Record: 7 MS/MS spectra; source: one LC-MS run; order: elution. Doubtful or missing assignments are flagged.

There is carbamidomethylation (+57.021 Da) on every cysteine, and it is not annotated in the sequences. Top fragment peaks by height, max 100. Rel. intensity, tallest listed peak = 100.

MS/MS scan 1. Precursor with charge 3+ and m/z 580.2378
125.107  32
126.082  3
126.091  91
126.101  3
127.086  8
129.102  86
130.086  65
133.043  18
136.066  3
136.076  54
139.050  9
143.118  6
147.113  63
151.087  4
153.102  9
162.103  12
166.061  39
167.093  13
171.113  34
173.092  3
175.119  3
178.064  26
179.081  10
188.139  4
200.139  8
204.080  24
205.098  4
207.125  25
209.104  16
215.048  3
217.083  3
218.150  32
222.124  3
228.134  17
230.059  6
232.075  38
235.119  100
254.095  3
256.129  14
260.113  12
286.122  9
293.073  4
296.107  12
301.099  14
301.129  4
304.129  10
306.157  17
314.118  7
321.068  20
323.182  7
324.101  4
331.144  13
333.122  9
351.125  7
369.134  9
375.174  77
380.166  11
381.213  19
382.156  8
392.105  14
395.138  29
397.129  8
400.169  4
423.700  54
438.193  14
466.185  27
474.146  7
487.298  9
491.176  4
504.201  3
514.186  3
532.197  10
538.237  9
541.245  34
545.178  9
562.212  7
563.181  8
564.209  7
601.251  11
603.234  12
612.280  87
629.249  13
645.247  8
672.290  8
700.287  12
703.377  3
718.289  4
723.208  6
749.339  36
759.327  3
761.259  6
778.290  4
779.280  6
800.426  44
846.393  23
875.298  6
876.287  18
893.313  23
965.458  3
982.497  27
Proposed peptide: (+42.01)-KCCATDDPHACYAK
Estimated confidence: 90%
Modifications: acetylation on the N-terminus
Mass error: +0.4 ppm
Backbone bonds with an ion: 12 of 13
Order not fixed by the main ion series: T5-D6
What each peak is: 129.102: y1-H2O, 130.086: y1-NH3, 133.043: Imm-C(cam), 136.076: Imm-Y, 143.118: a1, 147.113: y1, 171.113: b1, 200.139: y2-H2O, 218.150: y2, 306.157: PHA internal, 314.118: b2-NH3, 331.144: b2, 333.122: CAT internal, 369.134: HAC internal, 375.174: y6 2+, 381.213: y3, 392.105: CCA internal, 395.138: ACY internal, 423.700: y7 2+, 466.185: PHAC internal, 474.146: b3-NH3, 491.176: b3, 532.197: HACY internal, 541.245: y4, 562.212: b4, 612.280: y5, 629.249: PHACY internal, 645.247: b5-H2O, 700.287: PHACYA internal, 749.339: y6, 761.259: b6-NH3, 778.290: b6, 846.393: y7, 875.298: b7-H2O, 876.287: b7-NH3, 893.313: b7

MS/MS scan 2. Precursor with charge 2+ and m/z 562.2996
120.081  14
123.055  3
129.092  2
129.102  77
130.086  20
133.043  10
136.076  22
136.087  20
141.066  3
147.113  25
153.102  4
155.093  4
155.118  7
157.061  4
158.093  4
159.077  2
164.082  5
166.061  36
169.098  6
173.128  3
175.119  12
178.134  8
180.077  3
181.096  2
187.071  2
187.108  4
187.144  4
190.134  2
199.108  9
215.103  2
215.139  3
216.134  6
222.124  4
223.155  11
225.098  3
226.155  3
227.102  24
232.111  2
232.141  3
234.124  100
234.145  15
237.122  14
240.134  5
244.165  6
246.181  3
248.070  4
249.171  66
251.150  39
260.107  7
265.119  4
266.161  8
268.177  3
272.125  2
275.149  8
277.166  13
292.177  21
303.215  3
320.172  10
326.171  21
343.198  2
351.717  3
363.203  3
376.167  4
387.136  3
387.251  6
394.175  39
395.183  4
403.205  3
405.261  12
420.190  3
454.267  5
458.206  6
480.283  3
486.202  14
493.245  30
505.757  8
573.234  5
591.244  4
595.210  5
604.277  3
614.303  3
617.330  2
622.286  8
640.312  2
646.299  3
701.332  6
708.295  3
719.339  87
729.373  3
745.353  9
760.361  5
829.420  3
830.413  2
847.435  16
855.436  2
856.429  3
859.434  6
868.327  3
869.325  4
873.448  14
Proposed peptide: unidentified

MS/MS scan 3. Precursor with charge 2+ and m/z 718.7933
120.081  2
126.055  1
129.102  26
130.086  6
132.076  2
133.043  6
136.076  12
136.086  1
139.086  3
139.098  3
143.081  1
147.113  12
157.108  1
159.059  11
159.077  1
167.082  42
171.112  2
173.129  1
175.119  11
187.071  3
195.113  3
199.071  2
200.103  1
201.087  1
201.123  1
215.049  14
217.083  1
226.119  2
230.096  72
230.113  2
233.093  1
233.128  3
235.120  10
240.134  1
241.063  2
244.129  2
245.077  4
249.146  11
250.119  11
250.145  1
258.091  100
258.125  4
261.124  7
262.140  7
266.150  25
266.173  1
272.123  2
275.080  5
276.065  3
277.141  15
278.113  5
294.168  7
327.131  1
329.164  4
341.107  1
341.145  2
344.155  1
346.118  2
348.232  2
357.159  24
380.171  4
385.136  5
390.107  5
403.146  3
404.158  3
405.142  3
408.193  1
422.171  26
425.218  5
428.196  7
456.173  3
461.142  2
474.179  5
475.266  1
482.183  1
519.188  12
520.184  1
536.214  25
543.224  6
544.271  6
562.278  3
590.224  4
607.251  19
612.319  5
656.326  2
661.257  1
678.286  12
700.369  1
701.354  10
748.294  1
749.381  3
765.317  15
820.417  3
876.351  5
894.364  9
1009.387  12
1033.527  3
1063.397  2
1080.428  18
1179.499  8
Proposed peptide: (+26.02)-ACVADESAANCDK
Estimated confidence: 90%
Modifications: an acetaldehyde adduct on the N-terminus
Mass error: +0.9 ppm
Backbone bonds with an ion: 11 of 12
Order not fixed by the main ion series: A1-C2
What each peak is: 129.102: y1-H2O, 130.086: y1-NH3, 133.043: Imm-C(cam), 143.081: AA internal, 147.113: y1, 159.077: SA internal, 171.112: VA internal, 187.071: AD internal, 199.071: ES-H2O internal, 217.083: ES internal, 230.096: a2, 230.113: SAA internal, 244.129: y2-H2O, 245.077: DE internal, 258.091: b2, 262.140: y2, 275.080: NC internal, 276.065: CD internal, 329.164: a3, 344.155: SAAN internal, 346.118: ANC internal, 357.159: b3, 390.107: NCD internal, 403.146: ADES internal, 404.158: y3-H2O, 405.142: y3-NH3, 422.171: y3, 428.196: b4, 461.142: ANCD internal, 519.188: y4-NH3, 536.214: y4, 543.224: b5, 590.224: y5-NH3, 607.251: y5, 661.257: y6-NH3, 678.286: y6, 748.294: y7-NH3, 765.317: y7, 876.351: y8-H2O, 894.364: y8, 1009.387: y9, 1063.397: y10-NH3, 1080.428: y10, 1179.499: y11

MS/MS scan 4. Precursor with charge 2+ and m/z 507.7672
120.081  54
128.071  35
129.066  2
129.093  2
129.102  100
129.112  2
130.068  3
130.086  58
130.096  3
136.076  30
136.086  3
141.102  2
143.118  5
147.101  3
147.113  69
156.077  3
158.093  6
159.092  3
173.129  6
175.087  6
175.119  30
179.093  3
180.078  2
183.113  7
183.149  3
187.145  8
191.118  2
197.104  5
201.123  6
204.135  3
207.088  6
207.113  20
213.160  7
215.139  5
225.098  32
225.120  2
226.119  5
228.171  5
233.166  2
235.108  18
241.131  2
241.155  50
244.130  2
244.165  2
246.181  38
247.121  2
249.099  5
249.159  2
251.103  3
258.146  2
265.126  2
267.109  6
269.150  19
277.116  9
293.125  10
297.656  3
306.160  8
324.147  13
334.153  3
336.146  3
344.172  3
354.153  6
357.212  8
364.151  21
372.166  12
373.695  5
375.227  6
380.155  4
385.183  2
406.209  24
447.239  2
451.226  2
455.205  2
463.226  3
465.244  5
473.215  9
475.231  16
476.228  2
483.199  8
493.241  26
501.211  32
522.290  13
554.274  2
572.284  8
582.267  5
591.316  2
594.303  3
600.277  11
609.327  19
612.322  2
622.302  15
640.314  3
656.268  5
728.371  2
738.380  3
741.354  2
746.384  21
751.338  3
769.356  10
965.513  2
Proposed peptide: (+26.02)-IEHSFEVK
Estimated confidence: 90%
Modifications: an acetaldehyde adduct on the N-terminus
Mass error: +1.6 ppm
Backbone bonds with an ion: 6 of 7
Order not fixed by the main ion series: I1-E2
What each peak is: 120.081: Imm-F, 129.102: y1-H2O, 130.086: y1-NH3, 147.113: y1, 197.104: HS-CO internal, 207.088: HS-H2O internal, 207.113: SF-CO internal, 225.098: HS internal, 228.171: y2-H2O, 235.108: SF internal, 241.155: a2, 246.181: y2, 247.121: b4 2+, 249.099: EH-H2O internal, 267.109: EH internal, 269.150: b2, 357.212: y3-H2O, 364.151: SFE internal, 372.166: HSF internal, 373.695: y6 2+, 375.227: y3, 385.183: b6 2+, 406.209: b3, 465.244: a4, 475.231: b4-H2O, 493.241: b4, 501.211: EHSF internal, 522.290: y4, 591.316: y5-H2O, 609.327: y5, 622.302: b5-H2O, 640.314: b5, 728.371: y6-H2O, 741.354: a6, 746.384: y6, 751.338: b6-H2O, 769.356: b6

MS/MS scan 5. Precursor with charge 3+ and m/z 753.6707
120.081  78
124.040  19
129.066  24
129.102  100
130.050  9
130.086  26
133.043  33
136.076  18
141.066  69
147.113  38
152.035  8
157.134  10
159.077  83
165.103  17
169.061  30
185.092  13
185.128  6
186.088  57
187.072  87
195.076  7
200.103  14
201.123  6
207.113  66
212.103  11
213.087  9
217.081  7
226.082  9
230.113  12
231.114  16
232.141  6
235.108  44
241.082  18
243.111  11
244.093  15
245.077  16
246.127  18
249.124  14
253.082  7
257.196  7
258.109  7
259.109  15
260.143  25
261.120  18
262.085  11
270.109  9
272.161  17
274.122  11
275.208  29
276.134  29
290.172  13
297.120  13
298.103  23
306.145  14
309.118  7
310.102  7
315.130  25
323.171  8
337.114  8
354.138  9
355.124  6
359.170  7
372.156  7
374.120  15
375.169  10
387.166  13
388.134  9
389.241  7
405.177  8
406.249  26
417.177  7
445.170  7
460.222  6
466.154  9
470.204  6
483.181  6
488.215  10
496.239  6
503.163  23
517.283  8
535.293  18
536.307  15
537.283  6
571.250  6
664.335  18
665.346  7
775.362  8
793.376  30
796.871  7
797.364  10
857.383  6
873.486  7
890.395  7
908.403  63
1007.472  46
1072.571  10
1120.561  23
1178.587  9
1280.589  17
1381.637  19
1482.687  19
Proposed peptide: GEGQEFQTTCLVDEEEMKK picked at isotope +1
Estimated confidence: 98%
Modifications: only the fixed ones
Backbone bonds with an ion: 15 of 18
Order not fixed by the main ion series: G1-E2, E5-Q7
What each peak is: 120.081: Imm-F, 129.102: y1-H2O, 130.086: y1-NH3, 133.043: Imm-C(cam), 147.113: y1, 159.077: a2, 169.061: b2-H2O, 187.072: b2, 226.082: b3-H2O, 244.093: b3, 257.196: y2-H2O, 275.208: y2, 297.120: EGQ-H2O internal, 315.130: EGQ internal, 354.138: b4-H2O, 355.124: b4-NH3, 372.156: b4, 374.120: DEE internal, 375.169: TCL internal, 387.166: QEF-H2O internal, 388.134: EEE internal, 405.177: QEF internal, 406.249: y3, 483.181: b5-H2O, 488.215: CLVD internal, 503.163: DEEE internal, 517.283: y4-H2O, 535.293: y4, 664.335: y5, 775.362: y6-H2O, 793.376: y6, 796.871: y13-H2O 2+, 797.364: y13-NH3 2+, 890.395: y7-H2O, 908.403: y7, 1007.472: y8, 1120.561: y9, 1280.589: y10, 1381.637: y11, 1482.687: y12

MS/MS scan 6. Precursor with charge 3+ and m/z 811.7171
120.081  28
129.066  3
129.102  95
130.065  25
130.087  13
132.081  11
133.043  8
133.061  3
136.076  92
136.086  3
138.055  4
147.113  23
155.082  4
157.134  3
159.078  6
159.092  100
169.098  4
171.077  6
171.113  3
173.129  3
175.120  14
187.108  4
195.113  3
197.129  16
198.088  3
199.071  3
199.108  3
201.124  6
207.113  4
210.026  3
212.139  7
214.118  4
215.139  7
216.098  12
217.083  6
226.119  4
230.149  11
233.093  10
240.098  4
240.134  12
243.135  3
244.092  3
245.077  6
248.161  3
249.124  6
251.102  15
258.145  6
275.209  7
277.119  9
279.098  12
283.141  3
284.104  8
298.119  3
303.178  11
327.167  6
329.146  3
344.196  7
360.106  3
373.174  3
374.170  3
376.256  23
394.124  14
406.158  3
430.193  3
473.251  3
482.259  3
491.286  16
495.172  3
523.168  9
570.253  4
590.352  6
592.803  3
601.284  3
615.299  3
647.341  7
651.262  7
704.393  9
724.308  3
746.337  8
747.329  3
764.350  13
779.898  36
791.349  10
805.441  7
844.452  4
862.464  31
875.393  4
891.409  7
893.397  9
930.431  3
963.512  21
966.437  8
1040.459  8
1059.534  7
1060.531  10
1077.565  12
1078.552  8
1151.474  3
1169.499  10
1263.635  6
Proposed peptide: YDDEKIEFEWNTGTNVDTKK picked at isotope +1
Estimated confidence: 99%
Modifications: none
Backbone bonds with an ion: 17 of 19
Order not fixed by the main ion series: Y1-D2, W10-N11
What each peak is: 120.081: Imm-F, 129.102: y1-H2O, 130.087: y1-NH3, 136.076: Imm-Y, 147.113: y1, 159.078: TG internal, 159.092: Imm-W, 198.088: NT-H2O internal, 199.071: DT-H2O internal, 212.139: TK-H2O internal, 214.118: NV internal, 215.139: IE-CO internal, 216.098: NT internal, 217.083: DT internal, 230.149: TK internal, 240.134: EK-H2O internal, 243.135: IE internal, 245.077: DE internal, 249.124: EF-CO internal, 251.102: a2, 258.145: EK internal, 275.209: y2, 277.119: EF internal, 279.098: b2, 329.146: NVD internal, 360.106: DDE internal, 373.174: DEK internal, 374.170: NTGT internal, 376.256: y3, 394.124: b3, 430.193: TNVD internal, 473.251: y9-H2O 2+, 482.259: y9 2+, 491.286: y4, 495.172: a4, 523.168: b4, 590.352: y5, 651.262: b5, 704.393: y6, 746.337: b6-H2O, 764.350: b6, 805.441: y7, 844.452: y8-H2O, 862.464: y8, 893.397: b7, 963.512: y9, 1040.459: b8, 1060.531: y10-NH3, 1169.499: b9, 1263.635: y11

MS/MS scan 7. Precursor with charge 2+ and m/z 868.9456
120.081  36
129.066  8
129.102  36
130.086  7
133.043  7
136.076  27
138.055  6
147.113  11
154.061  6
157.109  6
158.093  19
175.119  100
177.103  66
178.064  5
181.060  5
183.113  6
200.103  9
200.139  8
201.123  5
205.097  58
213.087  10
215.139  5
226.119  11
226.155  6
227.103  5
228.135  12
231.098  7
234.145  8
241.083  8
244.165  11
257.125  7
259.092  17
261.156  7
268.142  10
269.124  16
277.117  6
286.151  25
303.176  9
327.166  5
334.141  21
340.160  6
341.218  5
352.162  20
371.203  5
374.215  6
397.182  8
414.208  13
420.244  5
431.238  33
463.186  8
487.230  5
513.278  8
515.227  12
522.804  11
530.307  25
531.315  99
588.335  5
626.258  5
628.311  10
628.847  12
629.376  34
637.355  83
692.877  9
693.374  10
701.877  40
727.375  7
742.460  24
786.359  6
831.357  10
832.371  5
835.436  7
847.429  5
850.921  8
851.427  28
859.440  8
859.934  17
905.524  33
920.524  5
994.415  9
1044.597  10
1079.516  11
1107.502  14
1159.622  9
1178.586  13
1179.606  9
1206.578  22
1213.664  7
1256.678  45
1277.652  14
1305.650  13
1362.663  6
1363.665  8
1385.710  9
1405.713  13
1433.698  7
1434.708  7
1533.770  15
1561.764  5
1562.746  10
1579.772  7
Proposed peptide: GFEEPDRYIVVGAQR picked at isotope +1
Estimated confidence: 99%
Modifications: none
Backbone bonds with an ion: 12 of 14
Order not fixed by the main ion series: G1-F2, P5-D6
What each peak is: 120.081: Imm-F, 129.066: GA internal, 136.076: Imm-Y, 157.109: y1-H2O, 158.093: y1-NH3, 175.119: y1, 177.103: a2, 200.103: AQ internal, 205.097: b2, 213.087: PD internal, 227.103: EP internal, 228.135: VGA internal, 231.098: EE-CO internal, 241.083: EE-H2O internal, 257.125: GAQ internal, 259.092: EE internal, 277.117: FE internal, 286.151: y2-NH3, 303.176: y2, 334.141: b3, 374.215: y3, 414.208: y4-NH3, 431.238: y4, 463.186: b4, 513.278: y5-NH3, 522.804: y9-NH3 2+, 530.307: y5, 531.315: y9 2+, 628.847: y11-NH3 2+, 629.376: y6, 637.355: y11 2+, 692.877: y12-H2O 2+, 693.374: y12-NH3 2+, 701.877: y12 2+, 742.460: y7, 831.357: b7, 859.440: precursor-H2O 2+, 859.934: precursor-NH3 2+, 905.524: y8, 994.415: b8, 1044.597: y9-NH3, 1079.516: a9, 1107.502: b9, 1159.622: y10-NH3, 1178.586: a10, 1206.578: b10, 1256.678: y11-NH3, 1277.652: a11, 1305.650: b11, 1362.663: b12, 1363.665: b12 M+1, 1385.710: y12-NH3, 1405.713: a13, 1433.698: b13, 1434.708: b13 M+1, 1533.770: a14, 1561.764: b14

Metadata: Proteolysis was carried out with trypsin. Recorded with HCD fragmentation (instrument: Q Exactive).